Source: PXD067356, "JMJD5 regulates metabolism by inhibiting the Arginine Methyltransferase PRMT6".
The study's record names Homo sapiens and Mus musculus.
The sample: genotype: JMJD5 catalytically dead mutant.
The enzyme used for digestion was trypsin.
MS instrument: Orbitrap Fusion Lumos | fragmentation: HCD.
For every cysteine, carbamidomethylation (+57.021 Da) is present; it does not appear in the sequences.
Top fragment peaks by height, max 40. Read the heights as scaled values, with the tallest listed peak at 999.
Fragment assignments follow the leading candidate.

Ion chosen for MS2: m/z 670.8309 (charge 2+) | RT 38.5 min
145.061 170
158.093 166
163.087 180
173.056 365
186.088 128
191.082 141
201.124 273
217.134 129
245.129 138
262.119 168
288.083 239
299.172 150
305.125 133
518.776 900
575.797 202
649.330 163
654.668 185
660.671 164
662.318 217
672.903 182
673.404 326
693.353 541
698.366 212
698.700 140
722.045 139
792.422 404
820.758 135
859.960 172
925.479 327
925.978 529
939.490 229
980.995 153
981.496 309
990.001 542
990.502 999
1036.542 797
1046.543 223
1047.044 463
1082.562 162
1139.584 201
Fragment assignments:
163.087,a1
191.082,b1
305.125,b2
518.776,y9(2+)
575.797,y10(2+)
662.318,prec-NH3(2+)
693.353,y6
792.422,y7
939.490,y8
1036.542,y9
Sequence: [+43.0058]-FNPFVTSDRSK
How sure: fairly high
Chemical formula: C59H89N17O19
Mass error: -3.6 ppm
Bonds covered: 5 of 10
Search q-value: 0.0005
Observed mass: 1339.647 Da